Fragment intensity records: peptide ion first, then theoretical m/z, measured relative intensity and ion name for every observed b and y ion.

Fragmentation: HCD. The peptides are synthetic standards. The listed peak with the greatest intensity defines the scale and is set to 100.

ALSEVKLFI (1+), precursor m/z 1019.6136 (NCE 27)
185.128; 3 b2
272.160; 3 b3
401.203; 25 b4
500.271; 35 b5
520.349; 26 y4
619.418; 8 y5
628.366; 15 b6
741.451; 100 b7
748.460; 2 y6
835.492; 3 y7
888.519; 54 b8

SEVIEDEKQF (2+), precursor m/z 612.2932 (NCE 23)
166.086; 30 y1
217.082; 100 b2
294.145; 8 y2
316.150; 100 b3
422.240; 8 y3
429.234; 30 b4
465.724; 16 b8++
504.256; 22 y8++
529.754; 11 b9++
551.282; 8 y4
558.277; 14 b5
666.309; 32 y5
795.352; 78 y6
802.346; 8 b7
908.436; 70 y7
930.441; 51 b8
1007.504; 41 y8
1058.500; 30 b9

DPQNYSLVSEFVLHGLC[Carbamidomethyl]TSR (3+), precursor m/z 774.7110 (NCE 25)
175.119; 3 y1
213.087; 11 b2
341.146; 10 b3
415.701; 9 y7++
455.188; 18 b4
472.243; 3 y8++
521.777; 3 y9++
523.229; 2 y4
595.311; 4 y10++
618.252; 30 b5
659.832; 3 y11++
693.335; 20 y6
703.348; 42 y12++
705.284; 3 b6
752.882; 51 y13++
809.424; 29 y14++
818.368; 3 b7
830.394; 21 y7
852.941; 100 y15++
917.436; 3 b8
934.472; 59 y16++
943.478; 9 y8
991.494; 71 y17++
1055.523; 20 y18++
1133.511; 3 b10

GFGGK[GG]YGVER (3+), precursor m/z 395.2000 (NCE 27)
175.119; 13 y1
202.119; 1 y3++
205.097; 19 b2
262.119; 2 b3
304.162; 25 y2
312.161; 3 y5++
403.230; 16 y3
433.230; 53 y6++
460.251; 97 y4
461.741; 34 y7++
490.251; 24 y8++
561.278; 3 b5
623.315; 100 y5
724.341; 1 b6
781.363; 1 b7
865.453; 6 y6

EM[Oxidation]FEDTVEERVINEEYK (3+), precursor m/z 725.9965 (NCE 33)
147.113; 39 y1
277.085; 27 b2
310.176; 68 y2
439.219; 13 y3
568.261; 4 y4
590.304; 15 y9++
654.825; 20 y10++
682.304; 15 y5
704.359; 20 y11++
754.883; 56 y12++
795.388; 4 y6
812.397; 78 y13++
876.918; 53 y14++
950.452; 100 y15++

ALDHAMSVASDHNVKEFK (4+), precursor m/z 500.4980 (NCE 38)
147.113; 85 y1
185.128; 14 b2
219.111; 2 b4++
294.181; 100 y2
368.521; 2 y9+++
392.200; 8 y10+++
423.224; 24 y3
437.214; 47 b4
451.248; 60 y7++
454.233; 7 y12+++
492.234; 4 b10++
508.251; 69 b5
508.762; 14 y8++
551.319; 24 y4
552.278; 35 y9++
567.279; 3 y15+++
569.270; 3 b16+++
587.796; 43 y10++
639.292; 35 b6
650.387; 17 y5
680.846; 3 y12++
726.324; 40 b7
764.430; 35 y6
825.392; 4 b8
901.489; 14 y7
1016.516; 3 y8
1103.548; 7 y9
1174.585; 9 y10

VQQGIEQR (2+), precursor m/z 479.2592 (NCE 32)
175.119; 6 y1
228.134; 35 b2
303.178; 28 y2
432.220; 24 y3
602.326; 64 y5
730.384; 100 y6
858.443; 12 y7

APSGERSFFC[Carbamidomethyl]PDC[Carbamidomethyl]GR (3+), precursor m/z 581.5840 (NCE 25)
169.097; 14 b2
256.129; 2 b3
302.629; 15 y5++
382.644; 9 y6++
392.171; 9 y3
416.701; 2 b8++
490.235; 5 b9++
507.198; 3 y4
570.251; 11 b10++
604.251; 55 y5
651.279; 2 y10++
715.801; 2 y11++
744.311; 18 y12++
764.281; 9 y6
787.827; 100 y13++
832.395; 5 b8
836.354; 14 y14++
911.350; 2 y7
979.463; 6 b9
1139.494; 2 b10

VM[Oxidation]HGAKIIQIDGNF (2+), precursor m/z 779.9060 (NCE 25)
166.086; 39 y1
247.111; 18 b2
280.129; 21 y2
337.151; 11 y3
384.170; 14 b3
441.191; 7 b4
452.178; 18 y4
497.779; 32 b9++
512.229; 18 b5
554.321; 43 b10++
565.262; 25 y5
611.834; 82 b11++
640.345; 29 b12++
656.854; 79 y12++
693.320; 21 y6
697.366; 100 b13++
730.372; 14 y13++
753.408; 18 b7
866.492; 43 b8
994.550; 43 b9
1047.583; 7 y9
1107.634; 39 b10
1175.642; 14 y11
1222.661; 14 b11
1312.701; 25 y12

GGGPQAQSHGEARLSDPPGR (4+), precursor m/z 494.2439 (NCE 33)
115.050; 7 b2
172.072; 4 b3
175.119; 4 y1
329.193; 3 y3
426.246; 100 y4
431.222; 6 y12+++
460.232; 11 y13+++
484.767; 6 y9++
526.597; 18 y15+++
569.284; 8 y16+++
577.799; 11 y11++
601.635; 4 y17+++
620.642; 1 y18+++
628.305; 1 y6
646.329; 6 y12++
689.845; 10 y13++
753.874; 2 y14++
789.393; 4 y15++

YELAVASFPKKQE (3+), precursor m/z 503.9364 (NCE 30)
148.060; 18 y1
276.119; 6 y2
293.113; 71 b2
315.184; 8 y5++
388.719; 3 y6++
404.214; 8 y3
406.197; 9 b3
432.235; 10 y7++
467.753; 28 y8++
477.234; 4 b4
517.287; 47 y9++
532.309; 6 y4
552.806; 52 y10++
576.303; 2 b5
609.348; 100 y11++
629.362; 50 y5
673.869; 29 y12++
776.430; 13 y6
863.462; 28 y7
934.499; 33 y8
1033.568; 7 y9